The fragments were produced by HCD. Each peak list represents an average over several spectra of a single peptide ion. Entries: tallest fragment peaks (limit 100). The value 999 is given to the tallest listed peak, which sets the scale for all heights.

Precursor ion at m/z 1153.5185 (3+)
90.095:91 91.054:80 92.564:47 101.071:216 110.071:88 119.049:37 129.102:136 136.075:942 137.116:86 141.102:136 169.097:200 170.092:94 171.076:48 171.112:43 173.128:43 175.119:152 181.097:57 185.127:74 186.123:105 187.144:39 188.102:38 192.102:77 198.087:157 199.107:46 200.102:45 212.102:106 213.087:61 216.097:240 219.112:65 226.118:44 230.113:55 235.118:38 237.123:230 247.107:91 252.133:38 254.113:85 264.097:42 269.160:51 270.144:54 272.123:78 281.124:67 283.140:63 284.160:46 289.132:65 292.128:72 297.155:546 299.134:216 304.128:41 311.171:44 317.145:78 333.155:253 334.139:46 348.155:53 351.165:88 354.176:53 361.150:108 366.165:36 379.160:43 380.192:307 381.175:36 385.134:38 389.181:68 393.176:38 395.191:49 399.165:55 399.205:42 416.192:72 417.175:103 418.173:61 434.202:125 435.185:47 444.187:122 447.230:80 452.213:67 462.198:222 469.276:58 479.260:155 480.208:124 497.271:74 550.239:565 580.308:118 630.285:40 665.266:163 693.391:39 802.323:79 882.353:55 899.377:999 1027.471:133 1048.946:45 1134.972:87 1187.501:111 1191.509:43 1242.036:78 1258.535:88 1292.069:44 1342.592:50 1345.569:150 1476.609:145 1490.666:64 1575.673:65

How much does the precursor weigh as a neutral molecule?
First m/z − 1.00728, then × 3: 3457.534 Da.

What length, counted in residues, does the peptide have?
The peptide is 32 residues long.

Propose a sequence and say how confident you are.
GGTYTPAQTVTLGDETYQVMSAC[+57.0215]KPHDCGSQR
Confidence in the match: 99%

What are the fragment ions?
101.07 [immonium Q]; 110.07 [immonium H]; 136.08 [immonium Y]; 141.10 [int(PA-CO)]; 169.10 [int(PA)]; 171.11 [int(LG)]; 175.12 [y1]; 181.10 [int(TP-H2O)]; 188.10 [a3]; 198.09 [b3-H2O]; 199.11 [int(TP)]; 200.10 [int(AQ)]; 212.10 [int(QT-H2O)]; 216.10 [b3]; 230.11 [int(QT)]; 235.12 [int(PH)]; 252.13 [int(TPA-H2O)]; 270.14 [int(TPA)]; 289.13 [int(C[+57.0215]K)]; 292.13 [int(YQ)]; 297.16 [int(PAQ)]; 348.16 [int(TYT-H2O)]; 351.17 [a4]; 361.15 [b4-H2O]; 366.17 [int(TYT)]; 379.16 [b4]; 389.18 [int(VMSA)]; 393.18 [int(TYQ)]; 447.23 [y4]; 452.21 [a5]; 462.20 [b5-H2O]; 480.21 [b5]; 497.27 [int(PAQTV)]; 550.24 [y5]; 630.29 [b7-H2O]; 665.27 [y6]; 802.32 [y7]; 882.35 [y8-NH3]; 899.38 [y8]; 1027.47 [y9]; 1048.95 [y18^2+]; 1134.97 [y20^2+]; 1187.50 [y10]; 1191.51 [y21^2+]; 1242.04 [y22^2+]; 1258.54 [y11]; 1345.57 [y12]; 1476.61 [y13]; 1575.67 [y14]

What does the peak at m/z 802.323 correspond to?
The peak at m/z 802.323 belongs to y7, i.e. the last 7 residues (HDCGSQR), charge 1+.

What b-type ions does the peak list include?
b3, b4 and b5.

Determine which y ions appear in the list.
y1, y4, y5, y6, y7, y8, y9, y10, y11, y12, y13, y14, y18, y20, y21 and y22.

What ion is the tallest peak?
You are looking at y8 at m/z 899.377, which corresponds to the last 8 residues (PHDCGSQR), charge 1+.